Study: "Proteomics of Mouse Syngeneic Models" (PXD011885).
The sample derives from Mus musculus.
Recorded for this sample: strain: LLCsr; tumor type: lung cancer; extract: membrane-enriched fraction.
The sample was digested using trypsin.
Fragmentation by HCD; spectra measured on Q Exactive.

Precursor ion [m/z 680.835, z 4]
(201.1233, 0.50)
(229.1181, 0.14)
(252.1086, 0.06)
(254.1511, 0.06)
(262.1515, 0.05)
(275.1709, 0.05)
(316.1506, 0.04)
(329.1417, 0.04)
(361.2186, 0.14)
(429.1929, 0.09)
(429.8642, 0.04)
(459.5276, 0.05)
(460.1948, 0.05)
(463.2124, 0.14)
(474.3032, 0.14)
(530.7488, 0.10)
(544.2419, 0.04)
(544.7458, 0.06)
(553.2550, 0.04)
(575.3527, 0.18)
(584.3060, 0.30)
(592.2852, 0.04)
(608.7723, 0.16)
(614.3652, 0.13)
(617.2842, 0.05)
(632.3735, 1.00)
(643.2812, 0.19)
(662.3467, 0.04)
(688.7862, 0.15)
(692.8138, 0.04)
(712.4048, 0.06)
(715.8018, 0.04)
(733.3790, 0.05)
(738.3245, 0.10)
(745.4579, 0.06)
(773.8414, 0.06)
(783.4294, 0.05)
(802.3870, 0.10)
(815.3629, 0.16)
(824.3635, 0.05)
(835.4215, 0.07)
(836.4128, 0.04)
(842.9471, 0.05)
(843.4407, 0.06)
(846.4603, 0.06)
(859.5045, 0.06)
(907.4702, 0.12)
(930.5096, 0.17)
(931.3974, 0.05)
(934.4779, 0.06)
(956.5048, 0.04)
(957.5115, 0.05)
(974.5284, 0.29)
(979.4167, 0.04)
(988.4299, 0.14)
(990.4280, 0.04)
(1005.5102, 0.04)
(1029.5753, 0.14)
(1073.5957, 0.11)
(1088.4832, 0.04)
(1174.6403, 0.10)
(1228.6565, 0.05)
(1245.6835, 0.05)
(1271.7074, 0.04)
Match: HNKPDEGFYQC[Carbamidomethyl]VATVDNLGTIVSR
Certainty: 0.99
Molecular formula: C117H182N34O39S | Theoretical neutral mass: 2719.3024 Da | Explained intensity: 62% | Bonds covered: 17 of 23 | Protein's organism: Mus musculus | Neutral mass: 2719.311 Da
Fragment matches:
262.1515 → y2 +SR
361.2186 → y3 +V
474.3032 → y4 +I
575.3527 → y5 +T
632.3735 → y6 +G
745.4579 → y7 +L
859.5045 → y8 +N
974.5284 → y9 +D
1073.5957 → y10 +V
1174.6403 → y11 +T
1245.6835 → y12 +A
252.1086 → b2 +HN
592.2852 → b5 +KPD
463.2124 → b8 2+ +EGF
1088.4832 → b9 +Y
544.7458 → b9 2+
608.7723 → b10 2+ +Q
688.7862 → b11 2+ +C[Carbamidomethyl]
459.5276 → b11 3+
738.3245 → b12 2+ +V
773.8414 → b13 2+ +A
824.3635 → b14 2+ +T
988.4299 → b17 2+ +VDN
614.3652 → y6-H2O
957.5115 → y9-NH3
1228.6565 → y12-NH3
815.3629 → b14-H2O 2+
201.1233 → internal TV
316.1506 → internal TVD
Probably mixed in: DLEGENIEIVFAKPPDQK, 3+, precursor 681.36. Ions: b2 229.1181, y2 275.1709, y5 584.3060, y6 712.4048, y8 930.5096, y9 1029.5753, y11 1271.7074